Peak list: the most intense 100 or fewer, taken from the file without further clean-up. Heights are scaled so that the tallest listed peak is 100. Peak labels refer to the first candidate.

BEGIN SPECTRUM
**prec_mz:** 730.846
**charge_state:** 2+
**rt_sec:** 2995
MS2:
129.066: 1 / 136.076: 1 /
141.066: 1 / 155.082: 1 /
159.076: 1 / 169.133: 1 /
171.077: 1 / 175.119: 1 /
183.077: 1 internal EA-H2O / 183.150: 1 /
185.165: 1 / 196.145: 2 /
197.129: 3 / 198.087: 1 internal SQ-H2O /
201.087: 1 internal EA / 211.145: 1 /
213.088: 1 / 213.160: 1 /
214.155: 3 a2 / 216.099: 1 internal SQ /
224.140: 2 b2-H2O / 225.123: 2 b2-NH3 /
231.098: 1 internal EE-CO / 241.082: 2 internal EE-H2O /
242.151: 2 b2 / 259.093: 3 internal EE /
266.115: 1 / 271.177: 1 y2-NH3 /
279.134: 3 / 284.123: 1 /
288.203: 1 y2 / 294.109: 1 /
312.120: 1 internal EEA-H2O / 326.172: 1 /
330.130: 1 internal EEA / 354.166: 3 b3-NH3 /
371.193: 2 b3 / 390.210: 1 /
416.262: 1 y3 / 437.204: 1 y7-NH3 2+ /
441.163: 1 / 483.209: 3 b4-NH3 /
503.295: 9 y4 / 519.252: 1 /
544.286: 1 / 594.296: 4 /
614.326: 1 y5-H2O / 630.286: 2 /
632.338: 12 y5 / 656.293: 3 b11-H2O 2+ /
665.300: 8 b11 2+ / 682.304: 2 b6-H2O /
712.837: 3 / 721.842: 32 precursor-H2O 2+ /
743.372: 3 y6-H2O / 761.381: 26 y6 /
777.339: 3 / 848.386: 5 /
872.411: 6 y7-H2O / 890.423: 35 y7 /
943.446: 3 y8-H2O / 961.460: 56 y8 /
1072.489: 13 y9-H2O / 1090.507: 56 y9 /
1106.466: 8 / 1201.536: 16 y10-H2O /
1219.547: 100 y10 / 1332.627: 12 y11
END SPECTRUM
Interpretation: QLEEAEEESQRI [0.99]
PTMs: none; Elemental formula: C59H97N17O26; Matched intensity: 91%; From protein: Myosin-11 (MYH11, P35749); Location: 1885-1896; Order not fixed by the main ion series: none

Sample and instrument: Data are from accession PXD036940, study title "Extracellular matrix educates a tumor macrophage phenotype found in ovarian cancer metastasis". In terms of species, the sample is from Homo sapiens. Recorded for this sample: clinical group: ovarian cancer metastasis; extract: ECM enrichment, urea solubilization, trypsin digest. Peptides were produced with trypsin as the protease. Data were collected on Q Exactive.